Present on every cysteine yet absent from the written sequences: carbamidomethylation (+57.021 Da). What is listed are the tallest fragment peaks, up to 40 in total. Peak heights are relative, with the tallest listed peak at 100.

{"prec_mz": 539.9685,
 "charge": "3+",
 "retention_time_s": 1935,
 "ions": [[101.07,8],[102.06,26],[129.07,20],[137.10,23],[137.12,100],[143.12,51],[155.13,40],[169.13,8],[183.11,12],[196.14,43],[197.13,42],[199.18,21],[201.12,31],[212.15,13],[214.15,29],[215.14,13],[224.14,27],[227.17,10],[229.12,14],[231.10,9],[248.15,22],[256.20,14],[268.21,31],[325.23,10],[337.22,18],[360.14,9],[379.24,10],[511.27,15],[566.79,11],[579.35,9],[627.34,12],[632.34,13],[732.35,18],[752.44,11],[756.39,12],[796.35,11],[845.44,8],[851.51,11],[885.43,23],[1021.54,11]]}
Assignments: a(1) = 101.07, imm E = 102.06, y(1)-H2O = 137.12, y(1) = 155.13, a(2) = 214.15, b(2)-H2O = 224.14, y(2) = 268.21, b(3)-H2O = 337.22, EET internal = 360.14, y(3)-H2O = 379.24, y(8)^2 = 511.27, y(9)-H2O^2 = 566.79, b(5)-H2O = 579.35, y(5) = 627.34, y(10)^2 = 632.34, y(6) = 756.39, y(7) = 885.43, y(8) = 1021.54
Likeliest peptide: QIILEK(+8)EETEELK(+8)
Confidence in the match: secure, 99%
Alternative assignments: none in contention
PTMs: a heavy SILAC label on K6 and a heavy SILAC label on K13 | Formula: C58[13C]12H120N12[15N]4O26 | Calculated monoisotopic mass: 1616.8844 Da | Intensity explained: 49% | Cleavages seen: 7 of 12 | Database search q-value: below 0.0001 | Taxon: Homo sapiens | Measured neutral mass: 1616.884 Da | Residues the ladder does not order: Q1-I3, L4-E5, T9-E11

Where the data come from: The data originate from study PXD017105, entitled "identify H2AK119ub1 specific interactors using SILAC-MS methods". The analysed material came from Homo sapiens. The sample: strain: HEK293T; material: nuclear extract pull-down; extract: mononucleosome pull-down, in-gel digest; bait: H2AK119ub1 mononucleosome and unmodified H2A mononucleosome mixed. The digest was prepared with trypsin. Acquisition: HCD on Q Exactive.